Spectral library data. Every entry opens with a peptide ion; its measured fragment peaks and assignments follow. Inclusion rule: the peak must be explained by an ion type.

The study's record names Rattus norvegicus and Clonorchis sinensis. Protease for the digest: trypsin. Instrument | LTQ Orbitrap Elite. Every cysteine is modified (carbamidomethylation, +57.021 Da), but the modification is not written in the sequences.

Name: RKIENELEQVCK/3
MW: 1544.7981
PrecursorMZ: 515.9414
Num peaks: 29
101.071 18 Q immonium
102.055 37 E immonium
129.102 43 y1-H2O
130.086 31 y1-NH3
133.043 28 C(cam) immonium
147.113 32 y1
190.644 10 b3-H2O^2
215.141 10 internal IE-CO
240.097 20 internal EQ-H2O
243.133 13 internal IE
258.108 26 internal EQ
260.107 11 internal VC
285.203 14 b2
289.131 13 y2-H2O
290.116 13 y2-NH3
307.143 100 y2
370.293 11 a3
371.193 14 internal LEQ
385.710 12 b6^2
398.291 10 b3
406.213 21 y3
527.329 26 b4
624.344 15 b5-NH3
641.373 16 b5
645.301 11 y5-H2O
663.312 17 y5
742.421 33 a6
753.392 14 b6-NH3
770.413 25 b6
Match confidence: secure

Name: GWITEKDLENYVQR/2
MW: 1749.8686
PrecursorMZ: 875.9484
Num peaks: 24
101.072 5 Q immonium
136.076 13 Y immonium
159.092 12 W immonium
175.120 24 y1
197.130 8 internal IT-H2O
203.104 6 internal TE-CO
215.140 11 internal IT
216.115 46 a2
228.135 6 internal VQ
231.098 4 internal TE
244.110 100 b2
244.130 4 internal KD
286.152 10 y2-NH3
303.180 9 y2
402.249 5 y3
565.310 7 y4
662.324 4 y5-NH3
679.355 16 y5
808.398 9 y6
921.487 27 y7
1036.513 23 y8
1164.609 14 y9
1293.647 10 y10
1394.705 17 y11
Match confidence: secure